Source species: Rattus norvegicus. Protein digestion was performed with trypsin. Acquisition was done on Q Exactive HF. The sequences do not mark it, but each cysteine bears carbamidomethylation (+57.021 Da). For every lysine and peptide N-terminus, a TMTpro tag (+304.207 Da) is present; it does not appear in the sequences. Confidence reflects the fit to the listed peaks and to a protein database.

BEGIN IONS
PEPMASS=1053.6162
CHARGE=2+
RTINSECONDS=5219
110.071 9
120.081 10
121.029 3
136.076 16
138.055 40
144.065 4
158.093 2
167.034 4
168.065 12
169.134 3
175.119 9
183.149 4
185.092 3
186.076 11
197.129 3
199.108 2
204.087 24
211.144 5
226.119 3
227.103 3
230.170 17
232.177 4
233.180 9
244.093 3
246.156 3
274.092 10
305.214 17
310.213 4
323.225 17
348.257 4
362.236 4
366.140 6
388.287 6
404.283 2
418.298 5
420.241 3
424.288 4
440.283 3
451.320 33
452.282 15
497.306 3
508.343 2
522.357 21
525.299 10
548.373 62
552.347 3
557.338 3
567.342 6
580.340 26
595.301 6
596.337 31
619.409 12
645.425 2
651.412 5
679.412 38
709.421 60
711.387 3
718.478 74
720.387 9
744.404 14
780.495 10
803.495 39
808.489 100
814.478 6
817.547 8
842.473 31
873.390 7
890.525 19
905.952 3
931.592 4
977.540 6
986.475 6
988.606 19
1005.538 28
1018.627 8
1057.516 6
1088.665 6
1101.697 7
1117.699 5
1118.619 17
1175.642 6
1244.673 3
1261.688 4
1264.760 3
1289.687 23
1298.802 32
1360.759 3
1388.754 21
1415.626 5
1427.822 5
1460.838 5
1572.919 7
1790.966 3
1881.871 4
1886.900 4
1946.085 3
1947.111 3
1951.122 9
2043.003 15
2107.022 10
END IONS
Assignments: [(451.32, "y1"), (522.36, "y2"), (718.48, "y4"), (817.55, "y5"), (931.59, "y6"), (988.61, "y7"), (1101.70, "y8"), (1264.76, "y9"), (1427.82, "y10"), (452.28, "b1"), (580.34, "b2"), (679.41, "b3"), (842.47, "b4"), (1005.54, "b5"), (1118.62, "b6"), (1175.64, "b7"), (1289.69, "b8"), (1388.75, "b9"), (424.29, "a1"), (552.35, "a2"), (651.41, "a3"), (814.48, "a4"), (977.54, "a5"), (1261.69, "a8"), (1360.76, "a9"), (120.08, "immonium F"), (136.08, "immonium Y"), (305.21, "cleaved tag")]
Proposed peptide: FQVYYLGNVPVAK
Posterior probability: 0.99
Modified residues: only the fixed ones | Monoisotopic mass: 2105.2170 Da | Precursor mass error: +0.4 ppm | Cleavages seen: 11 of 12 | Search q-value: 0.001 | Protein match: Amyloid beta precursor protein binding family B member 1 (Apbb1, P46933) | Order not shown by the fragments: P10-V11